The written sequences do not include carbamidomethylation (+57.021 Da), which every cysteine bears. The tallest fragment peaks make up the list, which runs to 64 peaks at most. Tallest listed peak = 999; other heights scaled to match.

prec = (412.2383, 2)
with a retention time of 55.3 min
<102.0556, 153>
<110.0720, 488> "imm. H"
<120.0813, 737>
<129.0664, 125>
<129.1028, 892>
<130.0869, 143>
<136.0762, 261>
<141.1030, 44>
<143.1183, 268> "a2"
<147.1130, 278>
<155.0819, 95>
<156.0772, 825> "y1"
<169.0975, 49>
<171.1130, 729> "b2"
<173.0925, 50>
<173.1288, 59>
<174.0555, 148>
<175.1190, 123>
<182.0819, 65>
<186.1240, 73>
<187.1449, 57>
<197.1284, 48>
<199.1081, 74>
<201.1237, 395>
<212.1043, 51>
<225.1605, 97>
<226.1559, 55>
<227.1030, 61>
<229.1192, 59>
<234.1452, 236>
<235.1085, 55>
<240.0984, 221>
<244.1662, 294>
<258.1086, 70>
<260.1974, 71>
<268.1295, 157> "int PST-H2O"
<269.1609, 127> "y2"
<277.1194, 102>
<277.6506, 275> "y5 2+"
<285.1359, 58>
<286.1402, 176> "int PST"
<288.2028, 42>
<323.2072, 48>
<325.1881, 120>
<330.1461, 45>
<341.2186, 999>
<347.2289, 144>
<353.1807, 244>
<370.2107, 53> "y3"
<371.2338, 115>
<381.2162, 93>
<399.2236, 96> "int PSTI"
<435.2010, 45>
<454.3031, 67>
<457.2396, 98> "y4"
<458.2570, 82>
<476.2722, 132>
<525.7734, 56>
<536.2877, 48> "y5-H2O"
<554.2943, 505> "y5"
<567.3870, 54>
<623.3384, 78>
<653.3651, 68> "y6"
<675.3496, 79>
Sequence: VAVPSTIH [0.99]
Molecular formula: C37H62N10O11
Monoisotopic mass: 822.4600 Da
Share of listed intensity explained: 34%
Neutral mass: 822.462 Da

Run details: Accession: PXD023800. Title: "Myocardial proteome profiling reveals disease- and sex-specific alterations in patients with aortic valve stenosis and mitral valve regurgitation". The material is from Homo sapiens. Experimental condition: run type: pooled QC; method: Q Exactive HF-X, label-free data-dependent acquisition, unfractionated. Proteolysis: trypsin. Fragment ions were generated by HCD.